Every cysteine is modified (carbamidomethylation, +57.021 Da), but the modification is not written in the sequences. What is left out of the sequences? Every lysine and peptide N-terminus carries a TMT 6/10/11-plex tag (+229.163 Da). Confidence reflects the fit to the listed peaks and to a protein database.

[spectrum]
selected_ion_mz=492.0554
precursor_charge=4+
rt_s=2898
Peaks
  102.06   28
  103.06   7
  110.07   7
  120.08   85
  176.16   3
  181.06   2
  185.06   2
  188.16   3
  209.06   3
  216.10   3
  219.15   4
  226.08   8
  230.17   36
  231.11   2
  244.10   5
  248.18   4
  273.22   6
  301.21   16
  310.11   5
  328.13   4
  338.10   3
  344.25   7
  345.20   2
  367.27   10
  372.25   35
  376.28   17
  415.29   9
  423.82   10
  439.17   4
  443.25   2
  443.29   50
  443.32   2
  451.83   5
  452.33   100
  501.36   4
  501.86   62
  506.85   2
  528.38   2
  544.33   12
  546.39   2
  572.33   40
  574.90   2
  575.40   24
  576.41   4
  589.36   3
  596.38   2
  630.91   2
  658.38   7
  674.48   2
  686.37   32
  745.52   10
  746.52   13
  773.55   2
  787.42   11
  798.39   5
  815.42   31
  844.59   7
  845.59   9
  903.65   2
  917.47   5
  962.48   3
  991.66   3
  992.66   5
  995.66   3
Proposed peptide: AAAENEFVGLKK as its M+1 isotope
Match probability: 90%
Share of listed intensity explained: 82%
Fragment annotation:
* 376.28 = y1
* 367.27 = y2++
* 423.82 = y3++
* 903.65 = y4
* 452.33 = y4++
* 501.86 = y5++
* 575.40 = y6++
* 301.21 = b1
* 372.25 = b2
* 443.29 = b3
* 572.33 = b4
* 686.37 = b5
* 815.42 = b6
* 962.48 = b7
* 630.91 = y7-H2O++
* 798.39 = b6-NH3
* 273.22 = a1
* 344.25 = a2
* 415.29 = a3
* 544.33 = a4
* 658.38 = a5
* 787.42 = a6
* 216.10 = int EN-CO
* 226.08 = int EN-H2O
* 244.10 = int EN
* 528.38 = int GLK
* 102.06 = imm(E)
* 120.08 = imm(F)
* 230.17 = intact tag

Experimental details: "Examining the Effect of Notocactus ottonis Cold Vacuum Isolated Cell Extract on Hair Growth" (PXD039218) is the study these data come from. The sample: organism: Mus musculus; material: skin; treatment: vehicle (propylene glycol, ethanol, water); time: 1 week; fraction: 4. Digest: trypsin. The spectra come from Q Exactive, and fragmentation was by HCD.